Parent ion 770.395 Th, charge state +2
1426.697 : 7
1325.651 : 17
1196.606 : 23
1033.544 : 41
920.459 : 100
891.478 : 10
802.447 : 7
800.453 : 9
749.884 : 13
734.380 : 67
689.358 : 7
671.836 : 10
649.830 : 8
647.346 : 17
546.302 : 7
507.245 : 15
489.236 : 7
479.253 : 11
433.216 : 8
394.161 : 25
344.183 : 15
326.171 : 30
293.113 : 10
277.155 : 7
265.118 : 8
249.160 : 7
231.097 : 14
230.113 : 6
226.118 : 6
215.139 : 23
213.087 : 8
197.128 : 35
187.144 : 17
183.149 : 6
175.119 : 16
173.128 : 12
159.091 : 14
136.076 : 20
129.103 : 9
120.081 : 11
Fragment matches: 136.076 = immonium Y; 159.091 = immonium W; 175.119 = y1; 187.144 = a2; 197.128 = b2-H2O; 213.087 = int TE-H2O; 215.139 = b2; 231.097 = int TE; 249.160 = int YL-CO; 265.118 = int EY-CO; 277.155 = int YL; 293.113 = int EY; 326.171 = b3-H2O; 344.183 = b3; 394.161 = int TEY; 433.216 = y4; 479.253 = a4; 489.236 = b4-H2O; 507.245 = b4; 546.302 = y5; 647.346 = y6; 734.380 = y7; 920.459 = y8; 1033.544 = y9; 1196.606 = y10; 1325.651 = y11; 1426.697 = y12
Top hit: ITEYLWSTLNSGR 99%
Explained intensity: 83%
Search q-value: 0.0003
Protein match: Citrate synthase (CIT1, A0ABP0CKD0)
Precursor neutral mass: 1538.775 Da
Residues the ladder does not order: N10-G12

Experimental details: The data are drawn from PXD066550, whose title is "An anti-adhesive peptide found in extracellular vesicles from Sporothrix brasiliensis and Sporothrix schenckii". The sample under study is from Sporothrix sp. Proteins were subjected to digestion with trypsin. Tandem mass spectra were obtained on Orbitrap Exploris 480 by means of HCD fragmentation.